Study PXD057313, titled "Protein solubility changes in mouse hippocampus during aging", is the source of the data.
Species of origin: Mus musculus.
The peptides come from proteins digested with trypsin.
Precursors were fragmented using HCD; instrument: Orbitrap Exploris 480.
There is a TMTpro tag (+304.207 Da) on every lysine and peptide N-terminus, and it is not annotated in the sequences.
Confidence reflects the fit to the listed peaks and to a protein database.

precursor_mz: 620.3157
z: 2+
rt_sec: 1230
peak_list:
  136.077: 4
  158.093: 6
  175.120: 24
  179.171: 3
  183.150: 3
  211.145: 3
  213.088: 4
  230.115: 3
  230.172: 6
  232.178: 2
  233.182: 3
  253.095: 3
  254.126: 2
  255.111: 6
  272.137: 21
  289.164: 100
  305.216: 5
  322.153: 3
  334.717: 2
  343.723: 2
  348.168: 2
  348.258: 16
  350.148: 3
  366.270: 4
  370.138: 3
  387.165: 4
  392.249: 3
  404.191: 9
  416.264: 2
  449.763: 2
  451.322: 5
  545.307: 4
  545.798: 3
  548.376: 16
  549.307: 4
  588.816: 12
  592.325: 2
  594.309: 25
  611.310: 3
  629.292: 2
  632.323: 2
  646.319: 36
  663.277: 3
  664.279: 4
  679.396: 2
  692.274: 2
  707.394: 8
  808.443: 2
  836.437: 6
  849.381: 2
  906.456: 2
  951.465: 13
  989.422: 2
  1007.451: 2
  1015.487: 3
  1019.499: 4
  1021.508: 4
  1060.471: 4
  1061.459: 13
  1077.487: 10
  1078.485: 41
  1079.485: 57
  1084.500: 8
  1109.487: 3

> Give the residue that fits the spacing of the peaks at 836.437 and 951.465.
The two peaks differ by 115.028; this matches aspartate (D), residue mass 115.027.

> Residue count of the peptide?
A total of 8 residues.

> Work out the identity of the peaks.
175.120 = y1 | 289.164 = y2 | 404.191 = y3 | 646.319 = y5 | 392.249 = b1 | 594.309 = b3 | 707.394 = b4 | 836.437 = b5 | 951.465 = b6 | 158.093 = y1-NH3 | 272.137 = y2-NH3 | 387.165 = y3-NH3 | 629.292 = y5-NH3 | 679.396 = a4 | 808.443 = a5 | 611.310 = parent-H2O^2 | 305.216 = tag ion

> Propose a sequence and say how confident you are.
SSDLEDNR
Probability: 99%